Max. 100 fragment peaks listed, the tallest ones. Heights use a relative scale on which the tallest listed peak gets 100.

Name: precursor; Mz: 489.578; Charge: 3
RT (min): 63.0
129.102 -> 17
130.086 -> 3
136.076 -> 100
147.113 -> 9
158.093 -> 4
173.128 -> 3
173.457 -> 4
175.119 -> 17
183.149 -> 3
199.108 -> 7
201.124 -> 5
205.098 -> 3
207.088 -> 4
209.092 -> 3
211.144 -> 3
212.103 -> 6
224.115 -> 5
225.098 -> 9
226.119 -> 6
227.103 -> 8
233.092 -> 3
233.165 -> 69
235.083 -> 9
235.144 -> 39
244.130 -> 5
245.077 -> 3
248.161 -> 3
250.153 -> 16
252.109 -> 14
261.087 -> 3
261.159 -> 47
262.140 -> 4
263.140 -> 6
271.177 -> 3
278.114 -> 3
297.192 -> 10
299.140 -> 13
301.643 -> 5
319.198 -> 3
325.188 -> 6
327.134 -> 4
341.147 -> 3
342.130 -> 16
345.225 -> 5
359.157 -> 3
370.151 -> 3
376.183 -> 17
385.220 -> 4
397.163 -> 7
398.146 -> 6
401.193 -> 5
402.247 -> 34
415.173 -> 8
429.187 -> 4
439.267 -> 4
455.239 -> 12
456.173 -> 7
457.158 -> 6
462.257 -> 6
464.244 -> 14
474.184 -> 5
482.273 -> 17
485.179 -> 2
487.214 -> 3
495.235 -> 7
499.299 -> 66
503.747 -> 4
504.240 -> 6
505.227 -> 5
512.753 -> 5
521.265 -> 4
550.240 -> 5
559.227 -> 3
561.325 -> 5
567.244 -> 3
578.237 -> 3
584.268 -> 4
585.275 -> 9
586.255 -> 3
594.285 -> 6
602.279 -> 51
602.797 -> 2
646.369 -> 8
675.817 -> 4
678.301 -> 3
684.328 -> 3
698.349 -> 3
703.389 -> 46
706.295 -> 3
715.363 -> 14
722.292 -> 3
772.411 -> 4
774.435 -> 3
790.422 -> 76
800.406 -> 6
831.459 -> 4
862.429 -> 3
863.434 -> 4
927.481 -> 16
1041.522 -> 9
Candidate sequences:
1. VYYNHSGFPGGIR (99%)
Elemental formula: C68H95N19O18 | Calculated mass: 1465.7102 Da | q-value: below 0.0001 | Protein match: Large ribosomal subunit protein uL13 (rplM, D5R9X0) | Position in protein: 75-87 | Organism: Fusobacterium nucleatum
Peak identities: 136.08 is immonium Y, 158.09 is y1-NH3, 175.12 is y1, 205.10 is GF internal, 207.09 is HS-H2O internal, 212.10 is PGG internal, 224.12 is NH-CO internal, 225.10 is HS internal, 235.14 is a2, 250.15 is y5^2, 252.11 is NH internal, 263.14 is b2, 271.18 is y2-NH3, 278.11 is YN internal, 299.14 is YY-CO internal, 325.19 is PGGI internal, 327.13 is YY internal, 345.23 is y3, 385.22 is y4-NH3, 402.25 is y4, 415.17 is YNH internal, 429.19 is HSGF internal, 455.24 is y9-H2O^2, 464.24 is y9^2, 482.27 is y5-NH3, 499.30 is y5, 512.75 is y10-NH3^2, 521.27 is y10^2, 578.24 is YYNH internal, 594.29 is y11-NH3^2, 602.80 is y11^2, 646.37 is y6, 675.82 is y12-NH3^2, 684.33 is y12^2, 703.39 is y7, 772.41 is y8-H2O, 790.42 is y8, 927.48 is y9, 1041.52 is y10
Likely co-fragmented peptide: IFLPEDNK, charge 2, m/z 488.26; its peaks: 147.11 is y1, 261.16 is b2, 376.18 is y3, 505.23 is y4, 602.28 is y5, 715.36 is b6, 862.43 is y7

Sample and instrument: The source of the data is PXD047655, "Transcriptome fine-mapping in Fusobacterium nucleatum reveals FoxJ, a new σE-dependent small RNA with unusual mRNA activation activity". Origin (species): Fusobacterium nucleatum subsp. nucleatum ATCC 23726. Digest: trypsin. The measurements used Orbitrap Fusion as the mass spectrometer and HCD for fragmentation.